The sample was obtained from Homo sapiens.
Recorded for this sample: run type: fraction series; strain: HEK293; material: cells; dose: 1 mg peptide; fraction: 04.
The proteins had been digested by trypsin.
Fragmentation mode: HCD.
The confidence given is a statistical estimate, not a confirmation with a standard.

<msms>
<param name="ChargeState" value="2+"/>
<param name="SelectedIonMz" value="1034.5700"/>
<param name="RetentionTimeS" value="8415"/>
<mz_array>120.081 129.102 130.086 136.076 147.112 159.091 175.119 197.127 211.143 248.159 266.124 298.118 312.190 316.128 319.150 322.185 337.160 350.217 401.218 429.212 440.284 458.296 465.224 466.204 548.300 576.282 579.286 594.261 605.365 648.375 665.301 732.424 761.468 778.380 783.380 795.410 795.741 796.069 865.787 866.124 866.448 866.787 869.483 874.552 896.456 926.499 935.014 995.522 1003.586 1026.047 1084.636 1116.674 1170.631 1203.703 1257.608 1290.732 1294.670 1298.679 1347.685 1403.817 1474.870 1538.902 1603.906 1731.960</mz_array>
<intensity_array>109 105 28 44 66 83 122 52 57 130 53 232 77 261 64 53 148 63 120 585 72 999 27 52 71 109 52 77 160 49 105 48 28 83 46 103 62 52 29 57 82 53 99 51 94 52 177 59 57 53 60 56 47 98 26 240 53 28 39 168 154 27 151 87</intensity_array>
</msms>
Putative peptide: AQHQQ[+0.9840]ALSSLELLNVLFR
Assignment confidence: 70%
Not ruled out: AQHQ[+0.9840]QALSSLELLNVLFR (20%)
The site of the modification is ambiguous.
Protein match: Myb-binding protein 1A (MYBBP1A, Q9BQG0)
Organism: Homo sapiens
Neutral mass: 2067.125 Da
Fragment ions (first sequence): [(1290.73, "y11"), (935.01, "y16 2+"), (1403.82, "y12"), (1474.87, "y13"), (1603.91, "y14"), (337.16, "b3"), (175.12, "y1"), (120.08, "F immonium"), (665.30, "b6"), (1203.70, "y10"), (1731.96, "y15"), (778.38, "b7"), (594.26, "b5"), (440.28, "int. LLNV"), (319.15, "b3-H2O"), (1003.59, "y8"), (1116.67, "y9"), (322.19, "y2"), (1026.05, "precursor-NH3 2+"), (466.20, "int. HQQ[+0.9840]A"), (926.50, "y16-NH3 2+"), (874.55, "y7"), (648.38, "y5"), (761.47, "y6"), (465.22, "b4")]